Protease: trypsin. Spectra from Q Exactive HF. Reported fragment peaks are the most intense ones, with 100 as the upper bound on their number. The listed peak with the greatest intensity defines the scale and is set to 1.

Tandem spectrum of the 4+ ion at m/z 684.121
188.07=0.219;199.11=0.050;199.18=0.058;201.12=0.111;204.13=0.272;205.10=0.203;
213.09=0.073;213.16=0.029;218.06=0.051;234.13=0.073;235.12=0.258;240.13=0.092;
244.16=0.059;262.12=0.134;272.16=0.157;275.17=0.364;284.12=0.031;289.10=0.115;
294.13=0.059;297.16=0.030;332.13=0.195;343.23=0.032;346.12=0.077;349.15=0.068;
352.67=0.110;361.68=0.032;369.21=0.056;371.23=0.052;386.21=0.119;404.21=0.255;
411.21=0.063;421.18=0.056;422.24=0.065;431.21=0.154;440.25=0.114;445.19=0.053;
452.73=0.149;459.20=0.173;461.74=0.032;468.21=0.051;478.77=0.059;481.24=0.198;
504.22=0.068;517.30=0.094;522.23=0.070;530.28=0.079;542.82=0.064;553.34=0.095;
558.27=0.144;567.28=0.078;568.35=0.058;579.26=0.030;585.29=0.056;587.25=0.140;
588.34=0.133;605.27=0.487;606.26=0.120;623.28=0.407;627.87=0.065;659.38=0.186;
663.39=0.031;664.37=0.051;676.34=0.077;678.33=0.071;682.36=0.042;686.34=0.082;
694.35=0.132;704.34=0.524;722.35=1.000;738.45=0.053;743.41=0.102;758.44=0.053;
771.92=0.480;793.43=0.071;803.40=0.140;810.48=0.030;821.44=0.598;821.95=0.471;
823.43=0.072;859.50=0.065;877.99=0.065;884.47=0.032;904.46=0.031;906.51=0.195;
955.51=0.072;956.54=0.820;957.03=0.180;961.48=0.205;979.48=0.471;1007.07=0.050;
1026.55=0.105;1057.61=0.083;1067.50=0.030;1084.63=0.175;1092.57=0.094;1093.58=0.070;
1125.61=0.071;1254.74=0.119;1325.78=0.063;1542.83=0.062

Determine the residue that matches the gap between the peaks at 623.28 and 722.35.
Gap of 99.07 observed, consistent with residue mass 99.07 for valine (V).

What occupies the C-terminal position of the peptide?
It is lysine (K).

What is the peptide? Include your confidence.
HPDATTVVTGIVGC(+57.02)AGLKPTVAAIEAGK
Confidence: 99%
Also possible: nothing close

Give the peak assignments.
  204.13 y2 +GK
  275.17 y3 +A
  404.21 y4 +E
  517.30 y5 +I
  588.34 y6 +A
  659.38 y7 +A
  758.44 y8 +V
  859.50 y9 +T
  956.54 y10 +P
  478.77 y10(2+)
  1084.63 y11 +K
  542.82 y11(2+)
  1254.74 y13 +GL
  627.87 y13(2+)
  1325.78 y14 +A
  663.39 y14(2+)
  743.41 y15(2+) +C(+57.02)
  1542.83 y16 +G
  771.92 y16(2+)
  877.99 y18(2+) +IV
  906.51 y19(2+) +G
  957.03 y20(2+) +T
  235.12 b2 +HP
  421.18 b4 +DA
  522.23 b5 +T
  623.28 b6 +T
  722.35 b7 +V
  361.68 b7(2+)
  411.21 b8(2+) +V
  461.74 b9(2+) +T
  979.48 b10 +G
  1092.57 b11 +I
  386.21 y4-H2O
  332.13 b3-H2O
  504.22 b5-H2O
  605.27 b6-H2O
  704.34 b7-H2O
  352.67 b7-H2O(2+)
  803.40 b8-H2O
  904.46 b9-H2O
  452.73 b9-H2O(2+)
  961.48 b10-H2O
  481.24 b10-H2O(2+)
  694.35 a7
  199.11 int. PT
  201.12 int. TV
  213.09 int. PD
  213.16 int. IV
  218.06 int. GC(+57.02)
  284.12 int. PDA
  289.10 int. GC(+57.02)A
  346.12 int. GC(+57.02)AG
  369.21 int. PTVA
  371.23 int. VTGI
  440.25 int. PTVAA
  553.34 int. PTVAAI
  585.29 int. PDATTV

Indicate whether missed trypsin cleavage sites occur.
Missed sites: 0.

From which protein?
1-deoxy-D-xylulose-5-phosphate reductoisomerase (DXR2, I1MM97), residues 163 to 190; the same sequence is also encoded elsewhere (other genes: 1).